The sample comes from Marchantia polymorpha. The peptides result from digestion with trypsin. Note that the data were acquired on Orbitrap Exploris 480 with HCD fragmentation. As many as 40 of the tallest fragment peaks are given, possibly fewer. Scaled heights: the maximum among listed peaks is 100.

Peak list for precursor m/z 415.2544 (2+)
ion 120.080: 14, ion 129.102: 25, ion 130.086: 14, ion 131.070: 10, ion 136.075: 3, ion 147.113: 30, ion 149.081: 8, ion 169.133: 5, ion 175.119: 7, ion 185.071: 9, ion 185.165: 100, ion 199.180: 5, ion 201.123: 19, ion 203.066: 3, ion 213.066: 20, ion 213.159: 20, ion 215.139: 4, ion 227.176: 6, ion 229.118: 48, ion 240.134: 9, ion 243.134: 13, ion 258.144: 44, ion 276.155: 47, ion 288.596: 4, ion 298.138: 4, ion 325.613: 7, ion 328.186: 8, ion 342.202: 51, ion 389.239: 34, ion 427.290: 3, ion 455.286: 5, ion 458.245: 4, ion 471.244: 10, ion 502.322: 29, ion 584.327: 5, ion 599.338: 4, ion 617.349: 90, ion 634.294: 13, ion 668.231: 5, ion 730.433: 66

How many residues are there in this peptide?
7 amino acid residues.

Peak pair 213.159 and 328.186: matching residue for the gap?
The two peaks differ by 115.027; this matches aspartate (D), residue mass 115.027.

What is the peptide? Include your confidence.
VLDLIEK
Probability: 0.98
Other possibilities: none

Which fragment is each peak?
185.165 [a2]; 617.349 [y5]; 730.433 [y6]; 342.202 [int(LDL)]; 229.118 [int(LD)]; 276.155 [y2]; 258.144 [y2-18]; 389.239 [y3]; 147.113 [y1]; 502.322 [y4]; 129.102 [y1-18]; 213.159 [b2]; 201.123 [int(LD-28)]; 130.086 [y1-17]; 243.134 [int(IE)]; 471.244 [int(DLIE)]; 328.186 [b3]; 227.176 [int(LI)]; 199.180 [int(LI-28)]; 455.286 [int(LDLI)]; 599.338 [y5-18]; 215.139 [int(IE-28)]